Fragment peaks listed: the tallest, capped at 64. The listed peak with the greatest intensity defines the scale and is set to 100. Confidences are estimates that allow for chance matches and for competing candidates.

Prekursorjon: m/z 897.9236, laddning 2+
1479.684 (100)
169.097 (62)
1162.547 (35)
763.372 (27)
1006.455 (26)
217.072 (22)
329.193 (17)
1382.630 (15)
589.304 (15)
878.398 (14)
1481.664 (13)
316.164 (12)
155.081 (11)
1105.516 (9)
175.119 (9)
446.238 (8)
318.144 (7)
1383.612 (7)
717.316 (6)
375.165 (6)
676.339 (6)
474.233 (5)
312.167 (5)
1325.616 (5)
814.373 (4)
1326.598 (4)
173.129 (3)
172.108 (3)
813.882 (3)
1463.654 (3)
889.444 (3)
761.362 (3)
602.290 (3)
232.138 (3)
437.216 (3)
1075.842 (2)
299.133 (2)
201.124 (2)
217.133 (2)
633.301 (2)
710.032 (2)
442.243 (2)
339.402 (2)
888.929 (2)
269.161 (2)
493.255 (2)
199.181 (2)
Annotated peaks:
155.081: internal PG
169.097: b2
175.119: y1
232.138: y2
312.167: y3-17
316.164: b3
318.144: internal PGY
329.193: y3
375.165: internal PGYG
474.233: internal PGYGV
589.304: y5
602.290: internal PGYGVQ
633.301: b6
676.339: y6
763.372: y7
813.882: y15^2+
878.398: y8
1006.455: y9
1105.516: y10
1162.547: y11
1325.616: y12
1382.630: y13
1479.684: y14
Likeliest peptide: PAFPGYGVQDSSPYPGR (99%)
PTMs: none
Theoretical neutral mass: 1793.8373 Da
Share of listed intensity explained: 79%
Backbone bonds with an ion: 14 of 16
Source protein: Retinoic acid-induced protein 1 (RAI1, Q7Z5J4)
Protein positions: 95-111
Species: Homo sapiens

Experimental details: organism=Homo sapiens. The sample: material: cells; extract: streptavidin pull-down of biotinylated proteins. Digestion enzyme: trypsin. Mass spectrometer: Q Exactive HF. Multiply charged fragments may be listed at their singly charged m/z, since the data were charge-deconvoluted.